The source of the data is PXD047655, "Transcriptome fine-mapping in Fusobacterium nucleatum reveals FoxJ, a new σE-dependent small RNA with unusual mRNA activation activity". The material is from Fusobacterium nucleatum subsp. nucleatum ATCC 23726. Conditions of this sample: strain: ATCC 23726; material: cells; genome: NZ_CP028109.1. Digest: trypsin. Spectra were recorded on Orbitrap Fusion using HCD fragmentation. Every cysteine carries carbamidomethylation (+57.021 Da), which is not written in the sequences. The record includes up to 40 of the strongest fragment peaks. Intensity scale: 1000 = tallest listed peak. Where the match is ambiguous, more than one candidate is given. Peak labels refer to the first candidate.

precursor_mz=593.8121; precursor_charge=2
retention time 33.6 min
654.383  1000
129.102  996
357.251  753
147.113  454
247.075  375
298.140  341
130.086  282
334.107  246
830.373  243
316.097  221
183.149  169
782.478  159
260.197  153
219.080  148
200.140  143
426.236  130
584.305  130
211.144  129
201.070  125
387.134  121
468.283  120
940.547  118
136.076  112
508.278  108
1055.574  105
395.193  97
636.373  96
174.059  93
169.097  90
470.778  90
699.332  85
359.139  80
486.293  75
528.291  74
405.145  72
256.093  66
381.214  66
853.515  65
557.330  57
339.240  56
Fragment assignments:
654.38	y6
129.10	y1-H2O
357.25	y3
147.11	y1
247.08	b2
298.14	int PAE
130.09	y1-NH3
334.11	b3
830.37	b8
316.10	b3-H2O
183.15	int PL-CO
782.48	y7
260.20	y2
219.08	a2
200.14	int AK
426.24	int KPAE
211.14	int PL
387.13	b4-H2O
468.28	y4-H2O
940.55	y9
508.28	int PAEPL
1055.57	y10
395.19	int PAEP
636.37	y6-H2O
169.10	int PA
470.78	y9 2+
486.29	y4
528.29	y10 2+
405.15	b4
853.52	y8
557.33	y5
339.24	y3-H2O
Sequence: MDSAKPAEPLK 0.99
Mods: none; Calculated mass: 1185.6064 Da; Share of listed intensity explained: 91%; Protein match: Cell division protein FtsZ (ftsZ, D5RBA6); Position in protein: 327-337; Protein's organism: Fusobacterium nucleatum; Order taken from the database: none